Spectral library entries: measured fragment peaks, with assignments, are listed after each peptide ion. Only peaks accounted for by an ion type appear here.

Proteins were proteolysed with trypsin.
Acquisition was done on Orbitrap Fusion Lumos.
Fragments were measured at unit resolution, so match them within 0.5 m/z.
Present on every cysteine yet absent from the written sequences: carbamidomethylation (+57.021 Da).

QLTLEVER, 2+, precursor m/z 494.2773
{101.0, 3} "a1",{175.2, 24} "y1",{214.2, 24} "a2",{224.3, 17} "b2-H2O",{242.2, 9} "b2"
{287.1, 4} "y2-NH3",{304.2, 6} "y2",{325.2, 6} "b3-H2O",{326.2, 16} "b3-NH3",{343.2, 2} "b3"
{403.2, 30} "y3",{485.3, 59} "prec-H2O(2+)",{514.2, 10} "y4-H2O",{532.3, 69} "y4",{533.2, 2} "y4 isotope"
{567.3, 4} "b5-H2O",{645.4, 47} "y5",{728.4, 5} "y6-H2O",{746.4, 100} "y6",{859.4, 8} "y7"
Estimated probability: 99%